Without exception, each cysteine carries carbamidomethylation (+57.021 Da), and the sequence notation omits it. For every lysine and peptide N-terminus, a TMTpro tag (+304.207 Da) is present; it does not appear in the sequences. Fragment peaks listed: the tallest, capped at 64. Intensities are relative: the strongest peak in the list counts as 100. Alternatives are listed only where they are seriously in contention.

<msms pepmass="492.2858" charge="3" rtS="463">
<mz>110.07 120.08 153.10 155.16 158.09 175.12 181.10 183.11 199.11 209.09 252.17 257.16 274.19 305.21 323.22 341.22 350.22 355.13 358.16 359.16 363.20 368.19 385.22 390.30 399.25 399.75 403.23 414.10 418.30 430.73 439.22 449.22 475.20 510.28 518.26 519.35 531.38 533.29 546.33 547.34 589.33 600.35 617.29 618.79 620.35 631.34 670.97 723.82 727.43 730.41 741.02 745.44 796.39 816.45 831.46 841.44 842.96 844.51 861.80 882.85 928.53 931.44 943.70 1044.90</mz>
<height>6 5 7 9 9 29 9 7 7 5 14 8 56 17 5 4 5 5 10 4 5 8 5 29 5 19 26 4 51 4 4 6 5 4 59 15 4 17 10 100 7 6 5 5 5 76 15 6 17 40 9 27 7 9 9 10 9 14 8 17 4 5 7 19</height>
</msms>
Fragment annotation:
mz,ion
175.12,y1 +R
274.19,y2 +V
403.23,y3 +E
518.26,y4 +D
631.34,y5 +I
730.41,y6 +V
831.46,y7 +T
418.30,b1 +L
547.34,b2 +E
745.44,b4 +PT
844.51,b5 +V
158.09,y1-NH3
257.16,y2-NH3
385.22,y3-H2O
727.43,b4-H2O
390.30,a1
181.10,PT-H2O internal
199.11,PT internal
358.16,IDE internal
305.21,whole tag
Putative peptide: LEPTVIDEVR
Probability: 99%
Monoisotopic mass: 1473.8363 Da | Precursor error: -0.5 ppm | Intensity explained: 64% | Termini: one end was not made by the enzyme | Residues whose order the peaks leave open: none

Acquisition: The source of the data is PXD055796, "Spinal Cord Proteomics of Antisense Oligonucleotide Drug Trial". In terms of species, the sample is from Homo sapiens. The sample: run type: fraction series; material: spinal cord tissue; extract: high-pH reversed-phase peptide fraction; fraction: 54. Cleaved with trypsin. Instrument: Orbitrap Astral, HCD.